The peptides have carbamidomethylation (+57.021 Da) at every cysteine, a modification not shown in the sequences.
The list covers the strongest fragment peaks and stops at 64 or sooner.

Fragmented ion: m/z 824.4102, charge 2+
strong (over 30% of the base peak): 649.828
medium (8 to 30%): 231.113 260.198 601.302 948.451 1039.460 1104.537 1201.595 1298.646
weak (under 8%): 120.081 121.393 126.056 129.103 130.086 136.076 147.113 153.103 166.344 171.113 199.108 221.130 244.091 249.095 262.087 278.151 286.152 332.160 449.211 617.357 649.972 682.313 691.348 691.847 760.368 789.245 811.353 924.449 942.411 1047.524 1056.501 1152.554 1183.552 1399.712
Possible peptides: {"FTTPPGVSEDELDLK": "99%"}
Mods: none | Chemical formula: C73H114N16O27 | Monoisotopic mass: 1646.8039 Da | Precursor mass error: +1.2 ppm | Matched intensity: 79% | Order not shown by the fragments: F1-T2, S8-D10, E11-D13
Labelled peaks:
- 120.081: imm(F)
- 129.103: y1-H2O
- 130.086: y1-NH3
- 147.113: y1
- 171.113: int TP-CO
- 199.108: int TP
- 221.130: a2
- 231.113: b2-H2O
- 260.198: y2
- 332.160: b3-H2O
- 601.302: b6
- 617.357: y5
- 649.828: y12^2
- 691.348: y13-H2O^2
- 691.847: y13-NH3^2
- 948.451: y8
- 1047.524: y9
- 1104.537: y10
- 1201.595: y11
- 1298.646: y12
- 1399.712: y13

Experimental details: The biological material was derived from Danio rerio. Sample conditions: material: gut; genotype: wild type. Proteolytic enzyme: trypsin. Precursors were fragmented using HCD; instrument: Orbitrap Exploris 480.